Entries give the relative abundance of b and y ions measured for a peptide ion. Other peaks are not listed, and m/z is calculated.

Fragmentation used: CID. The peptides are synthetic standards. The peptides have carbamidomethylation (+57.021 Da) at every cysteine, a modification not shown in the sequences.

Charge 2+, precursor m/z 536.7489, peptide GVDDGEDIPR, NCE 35
157.097   0.040 <b2>
175.119   0.050 <y1>
272.172   0.820 <y2>
385.256   0.150 <y3>
387.151   0.120 <b4>
444.173   0.080 <b5>
458.704   1.000 <y8²⁺>
500.283   0.260 <y4>
508.238   0.050 <y9²⁺>
573.215   0.100 <b6>
629.325   0.110 <y5>
686.347   0.240 <y6>
688.242   0.100 <b7>
801.374   0.690 <y7>
898.379   0.080 <b9>
916.401   0.640 <y8>

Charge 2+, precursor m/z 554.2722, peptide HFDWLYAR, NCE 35
175.119   0.010 <y1>
246.156   0.010 <y2>
285.135   0.400 <b2>
400.162   0.110 <b3>
409.219   0.080 <y3>
522.303   0.090 <y4>
586.241   0.040 <b4>
699.325   0.060 <b5>
708.383   0.370 <y5>
823.410   1.000 <y6>
862.388   0.030 <b6>
933.425   0.030 <b7>
970.478   0.540 <y7>

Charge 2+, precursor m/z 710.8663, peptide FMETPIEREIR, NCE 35
279.116   0.060 <b2>
288.203   0.690 <y2>
408.159   0.030 <b3>
417.246   0.050 <y3>
456.767   0.060 <y7²⁺>
507.291   1.000 <y8²⁺>
509.206   0.060 <b4>
567.268   0.020 <b9²⁺>
571.812   0.050 <y9²⁺>
573.347   0.200 <y4>
606.259   0.020 <b5>
623.810   0.010 <b10²⁺>
637.332   0.070 <y10²⁺>
702.389   0.360 <y5>
815.473   0.020 <y6>
848.386   0.040 <b7>
912.526   0.090 <y7>
1004.487   0.040 <b8>
1013.574   0.010 <y8>
1133.530   0.950 <b9>
1142.616   0.010 <y9>
1246.614   0.220 <b10>
1273.657   0.010 <y10>

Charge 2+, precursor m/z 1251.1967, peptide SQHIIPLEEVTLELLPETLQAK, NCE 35
353.157   0.020 <b3>
466.241   0.180 <b4>
560.340   0.040 <y5>
579.325   0.320 <b5>
676.378   0.010 <b6>
689.383   0.010 <y6>
786.436   0.560 <y7>
789.462   0.020 <b7>
801.940   0.020 <b14²⁺>
899.520   0.190 <y8>
918.504   0.040 <b8>
1012.604   0.130 <y9>
1047.547   0.050 <b9>
1075.122   0.020 <y19²⁺>
1078.596   0.010 <b19²⁺>
1141.646   0.230 <y10>
1142.625   0.090 <b20²⁺>
1143.651   0.200 <y20²⁺>
1146.615   0.120 <b10>
1178.144   0.030 <b21²⁺>
1207.681   0.030 <y21²⁺>
1355.778   0.150 <y12>
1360.747   0.140 <b12>
1454.846   0.060 <y13>
1489.790   0.130 <b13>
1583.889   0.090 <y14>
1602.874   0.200 <b14>
1712.932   0.050 <y15>
1715.958   0.500 <b15>
1826.016   0.020 <y16>
1923.068   1.000 <y17>
1942.053   0.010 <b17>

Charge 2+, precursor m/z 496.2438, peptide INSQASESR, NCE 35
175.119   0.040 <y1>
228.134   0.300 <b2>
262.151   0.190 <y2>
315.166   0.080 <b3>
382.680   0.090 <y7²⁺>
391.194   0.100 <y3>
439.702   0.050 <y8²⁺>
443.225   0.110 <b4>
478.226   0.980 <y4>
514.262   0.150 <b5>
549.263   0.350 <y5>
601.294   0.020 <b6>
677.321   0.210 <y6>
730.337   0.040 <b7>
764.353   1.000 <y7>
817.369   0.020 <b8>
878.396   0.110 <y8>

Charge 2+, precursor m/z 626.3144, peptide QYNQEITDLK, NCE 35
260.197   0.385 <y2>
375.224   0.231 <y3>
406.172   0.077 <b3>
476.271   1.000 <y4>
480.753   0.231 <y8²⁺>
589.356   0.539 <y5>
718.398   0.461 <y6>
846.457   0.154 <y7>
960.500   0.385 <y8>
992.432   0.154 <b8>

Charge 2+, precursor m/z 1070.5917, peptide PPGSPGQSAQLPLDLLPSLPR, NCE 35
339.166   0.050 <b4>
385.256   0.010 <y3>
472.288   0.020 <y4>
493.241   0.020 <b6>
569.341   0.640 <y5>
621.299   0.060 <b7>
682.425   0.200 <y6>
708.331   0.030 <b8>
779.368   0.040 <b9>
795.509   0.970 <y7>
901.512   0.230 <y17²⁺>
907.427   0.090 <b10>
910.536   0.100 <y8>
945.028   0.010 <y18²⁺>
973.539   0.060 <y19²⁺>
1020.511   0.190 <b11>
1022.065   0.230 <y20²⁺>
1023.620   0.050 <y9>
1120.672   1.000 <y10>
1230.648   0.040 <b13>
1233.757   0.320 <y11>
1345.675   0.590 <b14>
1361.815   0.120 <y12>
1432.852   0.150 <y13>
1458.759   0.040 <b15>
1519.884   0.180 <y14>
1571.843   0.140 <b16>
1647.943   0.020 <y15>
1704.964   0.040 <y16>
1802.017   0.160 <y17>
1869.012   0.020 <b19>
1889.049   0.010 <y18>
1946.071   0.030 <y19>

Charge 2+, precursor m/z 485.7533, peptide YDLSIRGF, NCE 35
166.086   0.060 <y1>
223.108   0.080 <y2>
279.098   0.630 <b2>
346.708   0.090 <y6²⁺>
374.703   0.010 <b6²⁺>
379.209   0.220 <y3>
392.182   0.250 <b3>
403.214   0.050 <b7²⁺>
479.214   0.060 <b4>
492.293   0.350 <y4>
579.325   0.740 <y5>
592.298   0.040 <b5>
692.409   1.000 <y6>
748.399   0.100 <b6>
805.420   0.060 <b7>
807.436   0.100 <y7>

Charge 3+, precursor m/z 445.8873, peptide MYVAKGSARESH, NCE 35
156.077   0.020 <y1>
243.109   0.040 <y2>
295.111   0.200 <b2>
369.186   0.020 <b7²⁺>
372.151   0.170 <y3>
394.180   0.070 <b3>
436.223   0.190 <y8²⁺>
465.217   0.010 <b4>
471.741   0.300 <y9²⁺>
482.755   0.010 <b9²⁺>
521.275   1.000 <y10²⁺>
547.277   0.090 <b10²⁺>
590.793   0.040 <b11²⁺>
602.807   0.940 <y11²⁺>
686.322   0.010 <y6>
743.343   0.090 <y7>

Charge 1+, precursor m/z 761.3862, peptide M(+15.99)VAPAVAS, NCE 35
247.111   0.040 <b2>
318.148   0.070 <b3>
415.201   0.030 <b4>
444.245   0.760 <y5>
486.238   0.160 <b5>
515.282   0.320 <y6>
585.307   0.960 <b6>
656.344   1.000 <b7>

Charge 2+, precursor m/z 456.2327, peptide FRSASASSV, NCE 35
205.118   0.508 <y2>
275.143   0.015 <b5²⁺>
292.150   0.200 <y3>
304.177   0.077 <b2>
354.177   0.092 <b7²⁺>
363.187   0.077 <y4>
391.209   0.092 <b3>
397.693   1.000 <b8²⁺>
450.219   0.046 <y5>
462.246   0.108 <b4>
521.257   0.092 <y6>
549.278   0.154 <b5>
608.289   0.077 <y7>
620.315   0.539 <b6>
707.347   0.800 <b7>
794.379   0.600 <b8>

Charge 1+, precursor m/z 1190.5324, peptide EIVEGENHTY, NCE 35
420.188   0.080 <y3>
534.231   0.110 <y4>
657.309   0.020 <b6>
663.273   0.020 <y5>
720.295   0.380 <y6>
771.352   0.040 <b7>
849.337   0.250 <y7>
908.411   0.730 <b8>
948.406   0.310 <y8>
1009.458   1.000 <b9>
1061.490   0.080 <y9>

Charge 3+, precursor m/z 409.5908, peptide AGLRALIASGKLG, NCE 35
129.066   0.038 <b2>
159.113   0.026 <y3²⁺>
187.624   0.013 <y4²⁺>
189.123   0.026 <y2>
199.629   0.026 <b4²⁺>
231.140   0.167 <y5²⁺>
235.148   0.013 <b5²⁺>
242.150   0.038 <b3>
266.658   0.577 <y6²⁺>
291.690   0.397 <b6²⁺>
317.218   0.051 <y3>
323.200   0.218 <y7²⁺>
348.232   0.718 <b7²⁺>
374.240   0.551 <y4>
379.742   0.051 <y8²⁺>
383.750   0.936 <b8²⁺>
398.251   0.115 <b4>
427.266   0.333 <b9²⁺>
455.777   0.026 <b10²⁺>
461.272   1.000 <y5>
469.288   0.051 <b5>
493.311   0.051 <y10²⁺>
519.825   0.077 <b11²⁺>
532.309   0.949 <y6>
549.853   0.038 <y11²⁺>
576.367   0.128 <b12²⁺>
578.364   0.051 <y12²⁺>
582.372   0.692 <b6>
645.393   0.115 <y7>
695.456   0.449 <b7>
766.493   0.064 <b8>

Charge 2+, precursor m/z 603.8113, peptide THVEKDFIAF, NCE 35
237.123   0.170 <y2>
239.114   0.420 <b2>
338.182   0.210 <b3>
350.207   0.010 <y3>
429.211   0.040 <b7²⁺>
467.225   0.110 <b4>
484.758   0.030 <y8²⁺>
485.753   0.250 <b8²⁺>
497.276   0.020 <y4>
521.272   1.000 <b9²⁺>
553.287   0.200 <y9²⁺>
595.320   0.090 <b5>
710.347   0.060 <b6>
740.398   0.060 <y6>
857.415   0.080 <b7>
869.440   0.270 <y7>
968.509   0.670 <y8>
970.499   0.400 <b8>
1041.536   0.090 <b9>